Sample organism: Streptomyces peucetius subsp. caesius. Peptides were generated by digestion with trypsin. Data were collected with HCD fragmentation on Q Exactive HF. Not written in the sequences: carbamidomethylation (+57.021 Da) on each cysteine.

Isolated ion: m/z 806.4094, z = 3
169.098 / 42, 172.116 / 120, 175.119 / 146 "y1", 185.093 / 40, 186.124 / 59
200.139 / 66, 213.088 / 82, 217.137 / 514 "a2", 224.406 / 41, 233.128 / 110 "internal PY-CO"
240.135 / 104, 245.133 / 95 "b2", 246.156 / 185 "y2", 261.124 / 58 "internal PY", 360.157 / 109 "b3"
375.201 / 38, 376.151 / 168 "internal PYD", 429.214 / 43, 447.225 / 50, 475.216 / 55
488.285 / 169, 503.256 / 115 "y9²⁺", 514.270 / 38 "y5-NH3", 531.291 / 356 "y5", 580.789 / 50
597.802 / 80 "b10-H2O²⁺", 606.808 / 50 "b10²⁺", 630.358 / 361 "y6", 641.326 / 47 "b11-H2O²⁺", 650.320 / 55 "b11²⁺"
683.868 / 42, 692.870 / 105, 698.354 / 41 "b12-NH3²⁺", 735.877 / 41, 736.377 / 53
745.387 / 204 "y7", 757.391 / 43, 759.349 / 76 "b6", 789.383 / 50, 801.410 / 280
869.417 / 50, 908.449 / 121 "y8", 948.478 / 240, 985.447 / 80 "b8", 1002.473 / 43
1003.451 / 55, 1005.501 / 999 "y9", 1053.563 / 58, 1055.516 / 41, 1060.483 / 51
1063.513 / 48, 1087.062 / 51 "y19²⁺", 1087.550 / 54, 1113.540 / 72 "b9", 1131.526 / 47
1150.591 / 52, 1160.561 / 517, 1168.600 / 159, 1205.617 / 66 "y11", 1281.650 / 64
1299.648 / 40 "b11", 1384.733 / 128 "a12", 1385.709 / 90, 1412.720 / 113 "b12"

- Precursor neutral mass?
  The neutral mass is 2416.206 Da, from (m/z − 1.00728) × 3.

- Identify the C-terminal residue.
  Arginine, R.

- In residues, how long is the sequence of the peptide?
  It has 21 residues.

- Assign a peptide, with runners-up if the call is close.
  MIDENRPEKVSIPYDVPTSAR [0.99]

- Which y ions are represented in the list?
  y1, y2, y5, y6, y7, y8, y9, y11 and y19.

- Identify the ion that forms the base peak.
  At m/z 1005.501 the ion is y9, which denotes the last 9 residues (PYDVPTSAR), charge 1+.